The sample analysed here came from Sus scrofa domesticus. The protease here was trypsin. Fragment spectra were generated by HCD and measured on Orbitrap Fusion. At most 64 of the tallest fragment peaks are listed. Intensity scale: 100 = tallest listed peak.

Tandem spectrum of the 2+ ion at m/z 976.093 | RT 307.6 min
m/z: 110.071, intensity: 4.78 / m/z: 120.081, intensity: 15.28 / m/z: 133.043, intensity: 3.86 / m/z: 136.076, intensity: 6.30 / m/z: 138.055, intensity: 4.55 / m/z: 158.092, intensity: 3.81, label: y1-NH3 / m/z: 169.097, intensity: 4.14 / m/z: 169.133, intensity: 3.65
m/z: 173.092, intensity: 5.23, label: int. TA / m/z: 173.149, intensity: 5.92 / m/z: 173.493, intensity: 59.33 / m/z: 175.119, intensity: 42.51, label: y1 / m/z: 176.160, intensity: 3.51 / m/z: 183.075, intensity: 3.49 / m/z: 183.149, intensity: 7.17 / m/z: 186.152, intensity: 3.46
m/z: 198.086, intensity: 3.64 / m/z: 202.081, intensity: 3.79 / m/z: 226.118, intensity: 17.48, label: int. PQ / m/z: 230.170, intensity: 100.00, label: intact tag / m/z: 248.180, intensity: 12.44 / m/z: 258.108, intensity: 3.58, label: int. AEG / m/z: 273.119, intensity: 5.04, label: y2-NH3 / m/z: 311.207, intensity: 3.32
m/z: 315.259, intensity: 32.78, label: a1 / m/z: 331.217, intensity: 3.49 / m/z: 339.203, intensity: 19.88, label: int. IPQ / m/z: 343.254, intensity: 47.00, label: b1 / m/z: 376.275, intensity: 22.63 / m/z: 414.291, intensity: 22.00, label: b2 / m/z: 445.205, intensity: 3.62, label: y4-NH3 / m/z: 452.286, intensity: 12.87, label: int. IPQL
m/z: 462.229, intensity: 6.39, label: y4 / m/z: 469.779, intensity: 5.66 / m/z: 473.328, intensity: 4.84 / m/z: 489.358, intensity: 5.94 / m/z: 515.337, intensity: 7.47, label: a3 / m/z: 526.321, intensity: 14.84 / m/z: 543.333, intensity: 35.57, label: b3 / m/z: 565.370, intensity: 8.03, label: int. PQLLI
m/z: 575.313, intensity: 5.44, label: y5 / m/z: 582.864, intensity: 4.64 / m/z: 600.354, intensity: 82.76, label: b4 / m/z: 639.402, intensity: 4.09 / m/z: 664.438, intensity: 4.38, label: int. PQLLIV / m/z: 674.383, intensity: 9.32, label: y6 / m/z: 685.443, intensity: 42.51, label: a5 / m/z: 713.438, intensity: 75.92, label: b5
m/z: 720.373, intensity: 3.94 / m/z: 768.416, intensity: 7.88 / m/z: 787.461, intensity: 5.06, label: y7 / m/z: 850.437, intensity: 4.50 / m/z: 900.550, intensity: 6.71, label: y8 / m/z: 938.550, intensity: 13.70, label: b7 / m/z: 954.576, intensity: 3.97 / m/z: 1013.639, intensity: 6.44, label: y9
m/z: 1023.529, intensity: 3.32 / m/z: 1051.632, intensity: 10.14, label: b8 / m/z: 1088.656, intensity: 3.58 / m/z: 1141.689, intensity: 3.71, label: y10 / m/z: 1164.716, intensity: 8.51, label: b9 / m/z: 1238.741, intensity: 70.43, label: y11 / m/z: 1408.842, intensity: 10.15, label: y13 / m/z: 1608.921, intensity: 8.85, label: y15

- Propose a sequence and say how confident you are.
  [+229.1629]-IAEGIPQLLIVLTADR - 0.99